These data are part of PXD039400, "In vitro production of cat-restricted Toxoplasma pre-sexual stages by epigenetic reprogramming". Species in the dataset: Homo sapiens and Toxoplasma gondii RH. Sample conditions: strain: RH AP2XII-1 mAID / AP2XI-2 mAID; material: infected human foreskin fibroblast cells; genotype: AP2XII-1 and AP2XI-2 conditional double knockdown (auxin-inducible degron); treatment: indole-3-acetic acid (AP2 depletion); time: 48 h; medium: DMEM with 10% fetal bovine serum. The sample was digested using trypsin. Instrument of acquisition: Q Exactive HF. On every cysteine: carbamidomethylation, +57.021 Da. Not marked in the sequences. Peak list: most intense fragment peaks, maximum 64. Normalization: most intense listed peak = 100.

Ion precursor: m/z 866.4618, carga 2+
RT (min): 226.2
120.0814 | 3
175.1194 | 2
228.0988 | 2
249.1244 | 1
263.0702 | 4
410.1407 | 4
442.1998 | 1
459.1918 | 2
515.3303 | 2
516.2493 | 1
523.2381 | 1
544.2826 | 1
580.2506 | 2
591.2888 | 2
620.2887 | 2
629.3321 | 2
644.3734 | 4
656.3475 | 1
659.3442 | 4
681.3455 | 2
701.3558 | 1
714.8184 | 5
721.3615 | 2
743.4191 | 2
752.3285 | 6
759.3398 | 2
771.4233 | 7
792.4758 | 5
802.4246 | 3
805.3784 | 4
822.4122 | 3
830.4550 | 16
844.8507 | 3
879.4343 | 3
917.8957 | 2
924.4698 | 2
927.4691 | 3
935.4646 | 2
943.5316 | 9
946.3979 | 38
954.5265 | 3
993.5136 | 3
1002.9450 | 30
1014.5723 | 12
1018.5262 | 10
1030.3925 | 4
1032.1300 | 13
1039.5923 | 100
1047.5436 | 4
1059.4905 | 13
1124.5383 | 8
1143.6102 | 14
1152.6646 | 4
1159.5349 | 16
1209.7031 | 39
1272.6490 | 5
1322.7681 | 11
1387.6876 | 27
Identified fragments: 175.1194 -> y1 +R; 659.3442 -> y7; 1039.5923 -> y11; 1152.6646 -> y12 +L; 1209.7031 -> y13 +G; 1322.7681 -> y14 +I; 263.0702 -> b2 +DM(ox); 410.1407 -> b3 +F; 580.2506 -> b5 +IG; 516.2493 -> b5-CH4SO; 629.3321 -> b6-CH4SO; 120.0814 -> immonium F
Peptide: DM(ox)FIGLPAVIGGAGIER
Est. probability: 0.90
Molecular formula: C77H126N20O23S
Error: +3.8 ppm
Explained intensity: 37%
Measured neutral mass: 1730.909 Da